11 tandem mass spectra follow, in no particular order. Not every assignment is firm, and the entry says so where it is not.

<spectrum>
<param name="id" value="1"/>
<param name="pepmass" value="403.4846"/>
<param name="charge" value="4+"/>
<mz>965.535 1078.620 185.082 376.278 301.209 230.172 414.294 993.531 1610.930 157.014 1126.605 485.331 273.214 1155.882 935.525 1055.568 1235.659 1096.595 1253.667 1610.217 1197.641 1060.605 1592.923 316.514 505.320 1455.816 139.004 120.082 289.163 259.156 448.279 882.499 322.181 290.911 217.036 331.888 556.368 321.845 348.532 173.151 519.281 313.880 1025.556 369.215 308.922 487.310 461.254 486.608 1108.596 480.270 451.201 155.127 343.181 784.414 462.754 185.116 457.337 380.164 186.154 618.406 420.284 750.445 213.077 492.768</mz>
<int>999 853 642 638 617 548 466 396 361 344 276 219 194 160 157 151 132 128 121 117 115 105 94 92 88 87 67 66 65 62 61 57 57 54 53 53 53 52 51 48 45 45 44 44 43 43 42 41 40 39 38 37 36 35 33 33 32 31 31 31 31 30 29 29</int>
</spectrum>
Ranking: none found
Measured neutral mass: 1609.909 Da

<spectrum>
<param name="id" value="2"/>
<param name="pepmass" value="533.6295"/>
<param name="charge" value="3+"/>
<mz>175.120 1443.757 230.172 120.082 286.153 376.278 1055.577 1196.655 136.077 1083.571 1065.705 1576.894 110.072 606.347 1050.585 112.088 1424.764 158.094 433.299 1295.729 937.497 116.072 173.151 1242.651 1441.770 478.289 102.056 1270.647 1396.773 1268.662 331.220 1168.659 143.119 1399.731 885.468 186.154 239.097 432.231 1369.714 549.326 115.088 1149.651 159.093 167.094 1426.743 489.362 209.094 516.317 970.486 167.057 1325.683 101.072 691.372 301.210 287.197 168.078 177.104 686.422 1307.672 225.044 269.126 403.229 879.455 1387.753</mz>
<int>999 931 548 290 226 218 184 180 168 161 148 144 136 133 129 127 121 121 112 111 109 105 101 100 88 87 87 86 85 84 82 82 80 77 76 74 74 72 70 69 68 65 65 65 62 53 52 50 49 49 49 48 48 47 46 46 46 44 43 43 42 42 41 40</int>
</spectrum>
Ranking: unidentified
Measured neutral mass: 1597.867 Da

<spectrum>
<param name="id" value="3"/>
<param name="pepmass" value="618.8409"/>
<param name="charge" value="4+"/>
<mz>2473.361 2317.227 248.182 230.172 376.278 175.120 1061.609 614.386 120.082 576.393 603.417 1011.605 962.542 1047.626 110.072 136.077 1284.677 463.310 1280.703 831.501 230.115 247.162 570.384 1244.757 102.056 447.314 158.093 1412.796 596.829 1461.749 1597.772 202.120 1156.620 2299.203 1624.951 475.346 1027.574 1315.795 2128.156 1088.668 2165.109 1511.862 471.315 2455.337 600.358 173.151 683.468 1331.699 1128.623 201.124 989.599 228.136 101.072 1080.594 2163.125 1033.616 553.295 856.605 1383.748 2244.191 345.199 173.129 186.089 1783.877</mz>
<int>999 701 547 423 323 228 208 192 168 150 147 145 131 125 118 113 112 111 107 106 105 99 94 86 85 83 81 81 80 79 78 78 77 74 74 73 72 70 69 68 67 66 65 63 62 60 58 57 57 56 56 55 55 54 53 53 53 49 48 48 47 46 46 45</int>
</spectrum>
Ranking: not identified
Measured neutral mass: 2471.334 Da

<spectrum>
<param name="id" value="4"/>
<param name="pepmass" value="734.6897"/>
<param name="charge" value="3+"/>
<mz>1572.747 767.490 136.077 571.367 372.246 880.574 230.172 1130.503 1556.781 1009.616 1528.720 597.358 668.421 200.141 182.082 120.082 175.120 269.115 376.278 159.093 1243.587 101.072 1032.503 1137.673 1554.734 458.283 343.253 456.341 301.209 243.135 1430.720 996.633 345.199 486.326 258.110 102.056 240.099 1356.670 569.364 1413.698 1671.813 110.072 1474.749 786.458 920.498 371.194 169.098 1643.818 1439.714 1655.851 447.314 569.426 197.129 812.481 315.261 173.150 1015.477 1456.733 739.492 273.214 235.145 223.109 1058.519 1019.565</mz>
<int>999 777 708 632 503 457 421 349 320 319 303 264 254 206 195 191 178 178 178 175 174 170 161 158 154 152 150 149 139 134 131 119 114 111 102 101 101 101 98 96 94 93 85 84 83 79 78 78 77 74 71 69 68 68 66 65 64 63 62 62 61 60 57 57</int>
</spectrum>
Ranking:
1. (tmt)-AAPQPGPEDLLTDVYVSY plus a potassium ion in place of a proton (+37.956 Da), site not determined (high, 90%)
Measured neutral mass: 2201.047 Da
Ions assigned:
ion	m/z
y1	182.082
y2	269.115
b1	301.209
b2	372.246
b4	597.358
b8	1015.477
b9	1130.503
b10	1243.587
b11	1356.670
b13	1572.747
b14	1671.813
b12-H2O	1439.714
b13-H2O	1554.734
a1	273.214
a4	569.364
a14	1643.818
Q immonium	101.072
Y immonium	136.077
tag ion	230.172

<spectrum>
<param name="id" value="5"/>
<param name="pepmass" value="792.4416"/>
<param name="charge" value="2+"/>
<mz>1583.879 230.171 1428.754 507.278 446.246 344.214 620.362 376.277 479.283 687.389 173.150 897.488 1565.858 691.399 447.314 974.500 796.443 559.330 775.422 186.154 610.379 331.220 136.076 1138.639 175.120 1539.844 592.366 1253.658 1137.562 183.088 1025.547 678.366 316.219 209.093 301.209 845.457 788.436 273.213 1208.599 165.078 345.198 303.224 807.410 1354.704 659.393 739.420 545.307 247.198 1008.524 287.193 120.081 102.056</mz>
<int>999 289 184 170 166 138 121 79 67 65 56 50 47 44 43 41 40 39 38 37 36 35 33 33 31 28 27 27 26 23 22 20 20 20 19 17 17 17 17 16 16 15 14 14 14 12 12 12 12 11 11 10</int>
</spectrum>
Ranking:
1. (tmt)-TDIQTGEYAK(tmt) (very high, 99%)
Matched intensity: 65%
Measured neutral mass: 1582.869 Da
Specificity: one end was not made by the enzyme
Ions assigned:
ion	m/z
y1	376.277
y2	447.314
y3	610.379
y4	739.420
y5	796.443
y6	897.488
y7	1025.547
y8	1138.639
y9	1253.658
b1	331.220
b2	446.246
b3	559.330
b4	687.389
b5	788.436
b6	845.457
b7	974.500
b8	1137.562
b9	1208.599
y3-H2O	592.366
y7-NH3	1008.524
a1	303.224
a4	659.393
precursor	1583.879
E immonium	102.056
Y immonium	136.076
tag ion	230.171

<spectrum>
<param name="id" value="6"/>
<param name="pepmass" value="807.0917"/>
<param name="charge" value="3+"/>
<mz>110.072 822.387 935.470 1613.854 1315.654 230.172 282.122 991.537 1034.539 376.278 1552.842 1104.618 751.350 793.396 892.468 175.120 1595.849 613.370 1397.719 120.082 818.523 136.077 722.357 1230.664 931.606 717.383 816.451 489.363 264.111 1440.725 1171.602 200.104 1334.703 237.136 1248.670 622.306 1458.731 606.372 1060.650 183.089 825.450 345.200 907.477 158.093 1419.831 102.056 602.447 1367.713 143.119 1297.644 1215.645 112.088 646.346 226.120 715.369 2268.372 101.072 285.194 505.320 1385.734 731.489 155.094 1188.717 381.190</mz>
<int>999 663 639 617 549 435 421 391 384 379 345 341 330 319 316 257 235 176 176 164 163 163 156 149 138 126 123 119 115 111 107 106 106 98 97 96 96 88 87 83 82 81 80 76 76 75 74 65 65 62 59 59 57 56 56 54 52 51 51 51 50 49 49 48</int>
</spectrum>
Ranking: unknown
Measured neutral mass: 2418.253 Da

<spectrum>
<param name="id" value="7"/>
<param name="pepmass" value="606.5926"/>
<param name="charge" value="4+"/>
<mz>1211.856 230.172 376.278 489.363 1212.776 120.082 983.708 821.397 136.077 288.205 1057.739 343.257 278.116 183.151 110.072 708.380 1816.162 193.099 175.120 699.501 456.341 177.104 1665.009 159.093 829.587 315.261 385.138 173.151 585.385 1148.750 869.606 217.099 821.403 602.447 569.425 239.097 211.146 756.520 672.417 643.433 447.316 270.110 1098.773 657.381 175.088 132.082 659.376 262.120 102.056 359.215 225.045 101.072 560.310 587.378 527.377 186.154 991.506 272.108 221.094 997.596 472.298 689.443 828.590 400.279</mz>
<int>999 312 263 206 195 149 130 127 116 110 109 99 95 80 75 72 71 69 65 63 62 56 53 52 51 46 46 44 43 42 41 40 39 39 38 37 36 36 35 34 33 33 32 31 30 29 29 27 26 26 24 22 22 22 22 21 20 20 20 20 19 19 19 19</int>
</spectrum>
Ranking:
1. ELLSK(tmt)YEFPGDDTPIIK(tmt) (moderate, 65%)
Measured neutral mass: 2422.341 Da
Ions assigned:
ion	m/z
y1	376.278
y2	489.363
y3	602.447
y4	699.501
y10-H2O(2+)	657.381
a1	102.056
F immonium	120.082
Y immonium	136.077
tag ion	230.172

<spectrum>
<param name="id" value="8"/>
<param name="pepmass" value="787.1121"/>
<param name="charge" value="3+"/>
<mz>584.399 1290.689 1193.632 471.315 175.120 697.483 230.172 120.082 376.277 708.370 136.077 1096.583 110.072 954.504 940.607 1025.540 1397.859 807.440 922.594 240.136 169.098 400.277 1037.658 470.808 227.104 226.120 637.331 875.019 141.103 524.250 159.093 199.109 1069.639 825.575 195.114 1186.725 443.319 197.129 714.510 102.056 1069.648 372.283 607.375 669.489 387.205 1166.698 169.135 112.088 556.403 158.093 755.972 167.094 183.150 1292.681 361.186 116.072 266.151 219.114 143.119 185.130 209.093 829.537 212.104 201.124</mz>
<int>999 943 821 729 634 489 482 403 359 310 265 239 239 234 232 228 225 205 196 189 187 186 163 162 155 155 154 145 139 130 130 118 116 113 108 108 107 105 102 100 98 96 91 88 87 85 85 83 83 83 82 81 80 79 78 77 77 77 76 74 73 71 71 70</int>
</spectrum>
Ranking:
1. GLALLK(tmt)DEPPAAFVALYADR (very high, 99%)
Matched intensity: 59%
Measured neutral mass: 2358.314 Da
Ions assigned:
ion	m/z
y1	175.120
y3	361.186
y4	524.250
y5	637.331
y6	708.370
y7	807.440
y8	954.504
y9	1025.540
y10	1096.583
y11	1193.632
y12	1290.689
b6	825.575
b7	940.607
b7(2+)	470.808
b8	1069.648
b9	1166.698
y1-NH3	158.093
b7-H2O	922.594
a2	143.119
internal-PA-CO	141.103
internal-PA	169.098
internal-LA	185.130
internal-PP	195.114
internal-EP-CO	199.109
internal-EP-H2O	209.093
internal-AF	219.114
internal-EP	227.104
internal-PAA	240.136
internal-PPA	266.151
internal-PAAF	387.205
E immonium	102.056
R-NH3 immonium	112.088
F immonium	120.082
Y immonium	136.077
tag ion	230.172

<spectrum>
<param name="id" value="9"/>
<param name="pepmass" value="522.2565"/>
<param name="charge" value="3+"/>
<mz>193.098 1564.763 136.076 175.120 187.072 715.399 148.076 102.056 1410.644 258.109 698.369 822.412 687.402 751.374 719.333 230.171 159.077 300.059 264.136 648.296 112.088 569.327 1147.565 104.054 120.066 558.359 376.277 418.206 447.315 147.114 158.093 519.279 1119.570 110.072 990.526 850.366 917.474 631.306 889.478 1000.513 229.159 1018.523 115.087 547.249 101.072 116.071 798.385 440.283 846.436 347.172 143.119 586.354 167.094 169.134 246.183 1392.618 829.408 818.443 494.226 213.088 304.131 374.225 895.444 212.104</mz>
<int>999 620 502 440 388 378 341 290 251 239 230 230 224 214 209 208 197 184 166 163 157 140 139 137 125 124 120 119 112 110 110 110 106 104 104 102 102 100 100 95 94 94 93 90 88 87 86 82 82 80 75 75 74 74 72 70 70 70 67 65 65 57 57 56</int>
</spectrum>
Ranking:
1. (tmt)-AREEMATENER (very high, 99%)
Matched intensity: 47%
Measured neutral mass: 1563.748 Da
Specificity: one end was not made by the enzyme
Ions assigned:
ion	m/z
y1	175.120
y3	418.206
y4	547.249
y5	648.296
y6	719.333
b2(2+)	229.159
b3	586.354
b4	715.399
b5	846.436
b6	917.474
b7	1018.523
b8	1147.565
b9(2+)	631.306
y1-NH3	158.093
b2-NH3	440.283
b3-NH3	569.327
b4-NH3	698.369
b5-NH3	829.408
b7-H2O	1000.513
a3	558.359
a4	687.402
a5	818.443
a6	889.478
a7	990.526
a8	1119.570
precursor	1564.763
E immonium	102.056
M immonium	104.054
R-NH3 immonium	112.088
tag ion	230.171

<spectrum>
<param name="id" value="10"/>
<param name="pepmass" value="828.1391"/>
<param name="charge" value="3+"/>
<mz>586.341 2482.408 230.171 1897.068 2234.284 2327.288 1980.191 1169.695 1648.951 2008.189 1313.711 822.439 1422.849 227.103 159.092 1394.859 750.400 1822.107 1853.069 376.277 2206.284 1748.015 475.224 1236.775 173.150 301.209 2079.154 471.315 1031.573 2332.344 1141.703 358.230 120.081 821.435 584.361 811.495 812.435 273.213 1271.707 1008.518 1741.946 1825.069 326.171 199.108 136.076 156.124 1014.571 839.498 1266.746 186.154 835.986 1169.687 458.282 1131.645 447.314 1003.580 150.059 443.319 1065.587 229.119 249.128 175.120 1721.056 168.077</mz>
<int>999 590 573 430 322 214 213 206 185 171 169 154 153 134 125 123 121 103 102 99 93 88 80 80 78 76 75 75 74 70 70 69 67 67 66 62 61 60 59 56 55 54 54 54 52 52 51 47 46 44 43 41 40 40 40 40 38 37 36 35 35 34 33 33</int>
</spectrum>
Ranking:
1. (tmt)-AGLDPEK(tmt)PPK(tmt)TWPEVM (very high, 99%)
Matched intensity: 67%
Measured neutral mass: 2481.395 Da
Specificity: one end was not made by the enzyme
Ions assigned:
ion	m/z
y1	150.059
y2	249.128
y4	475.224
y9	1313.711
y10(2+)	835.986
y12	1897.068
b1	301.209
b2	358.230
b3	471.315
b4	586.341
b6	812.435
b7	1169.695
b8	1266.746
b10	1721.056
b11	1822.107
b12	2008.189
b14	2234.284
a1	273.213
a3	443.319
a7	1141.703
a12	1980.191
a14	2206.284
precursor	2482.408
internal-PE-CO	199.108
internal-PE	227.103
internal-LD	229.119
internal-LDP	326.171
internal-PEK(tmt)	584.361
internal-PPK(tmt)TW	839.498
W immonium	159.092
tag ion	230.171

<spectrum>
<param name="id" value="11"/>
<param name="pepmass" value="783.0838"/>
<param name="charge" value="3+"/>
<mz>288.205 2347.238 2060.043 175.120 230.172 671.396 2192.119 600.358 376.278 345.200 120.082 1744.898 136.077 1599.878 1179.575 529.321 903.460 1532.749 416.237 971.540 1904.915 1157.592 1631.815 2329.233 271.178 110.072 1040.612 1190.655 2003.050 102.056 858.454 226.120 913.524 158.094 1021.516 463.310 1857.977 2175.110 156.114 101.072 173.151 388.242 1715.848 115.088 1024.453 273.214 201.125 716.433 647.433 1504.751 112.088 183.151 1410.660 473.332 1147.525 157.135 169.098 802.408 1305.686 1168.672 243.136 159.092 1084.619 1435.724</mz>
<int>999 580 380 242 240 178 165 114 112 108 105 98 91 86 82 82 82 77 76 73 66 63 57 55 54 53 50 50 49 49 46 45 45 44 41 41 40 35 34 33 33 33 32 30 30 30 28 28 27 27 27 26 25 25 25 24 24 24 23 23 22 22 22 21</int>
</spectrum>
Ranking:
1. (tmt)-DALAALEEDQPQVLISDIR with a sodium ion in place of a proton (+21.982 Da); the site is not settled (high, 90%)
Measured neutral mass: 2346.230 Da
Ions assigned:
ion	m/z
y1	175.120
y2	288.205
y6	716.433
y9	1040.612
y10	1168.672
y11	1305.686
y18	2003.050
b1	345.200
b2	416.237
b3	529.321
b4	600.358
b5	671.396
b7	913.524
b9	1179.575
b12	1532.749
b13	1631.815
b14	1744.898
b15	1857.977
b17	2060.043
y1-NH3	158.094
y2-NH3	271.178
a2	388.242
a12	1504.751
precursor	2347.238
internal-IS	201.125
internal-QP	226.120
internal-LE	243.136
Q immonium	101.072
E immonium	102.056
R-NH3 immonium	112.088
tag ion	230.172

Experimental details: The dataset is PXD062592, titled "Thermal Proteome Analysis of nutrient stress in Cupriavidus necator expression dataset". Organism(s): Cupriavidus necator H16. Protease used: trypsin. Measurements were performed with Q Exactive as the instrument. Charge deconvolution was applied to those fragments whose charge was readable.